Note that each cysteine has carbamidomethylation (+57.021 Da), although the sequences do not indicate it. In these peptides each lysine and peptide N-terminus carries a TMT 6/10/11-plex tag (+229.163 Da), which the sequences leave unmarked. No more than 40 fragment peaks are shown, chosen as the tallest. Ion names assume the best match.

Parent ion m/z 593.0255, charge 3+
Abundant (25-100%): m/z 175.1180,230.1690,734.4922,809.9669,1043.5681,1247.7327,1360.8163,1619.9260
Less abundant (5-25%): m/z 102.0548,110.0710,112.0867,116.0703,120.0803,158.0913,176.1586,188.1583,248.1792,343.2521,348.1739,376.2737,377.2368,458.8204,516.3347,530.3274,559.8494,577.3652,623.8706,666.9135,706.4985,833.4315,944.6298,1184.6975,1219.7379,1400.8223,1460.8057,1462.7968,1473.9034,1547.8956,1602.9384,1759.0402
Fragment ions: y1 = 175.1180, y4 = 530.3274, y7 = 833.4315, y9 = 1043.5681, y10 = 1400.8223, b1 = 377.2368, b2 = 734.4922, b4 = 944.6298, b5^2 = 516.3347, b6^2 = 559.8494, b7 = 1247.7327, b8 = 1360.8163, b9 = 1473.9034, b10 = 1602.9384, y1-17 = 158.0913, a2 = 706.4985, a7 = 1219.7379, immonium E = 102.0548, immonium R-17 = 112.0867, immonium F = 120.0803, cleaved tag = 230.1690
Top hit: FKPLSSEILER
Est. probability: 99%
Modified residues: only the fixed ones; Elemental formula: C76[13C]8H139N17[15N]2O22; Calculated monoisotopic mass: 1776.0551 Da; Mass error: -0.3 ppm; Explained intensity: 59%; Backbone bonds with an ion: 9 of 10; Protein match: Replication factor C subunit 4 (NEMVEDRAFT_v1g166761, A7S5R5); Position in protein: 192-202; Precursor neutral mass: 1776.055 Da; Residues whose order the peaks leave open: P3-L4

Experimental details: Source species: Nematostella vectensis. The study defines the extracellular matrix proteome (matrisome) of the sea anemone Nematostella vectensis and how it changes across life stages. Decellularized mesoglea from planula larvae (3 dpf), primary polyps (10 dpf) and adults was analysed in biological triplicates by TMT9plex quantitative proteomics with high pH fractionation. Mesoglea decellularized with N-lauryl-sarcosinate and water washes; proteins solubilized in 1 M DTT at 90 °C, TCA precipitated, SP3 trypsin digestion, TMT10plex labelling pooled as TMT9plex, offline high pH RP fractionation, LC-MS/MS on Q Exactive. Conditions of this sample: material: decellularized mesoglea (extracellular matrix). Digestion of the proteins employed trypsin. Instrument used: Q Exactive.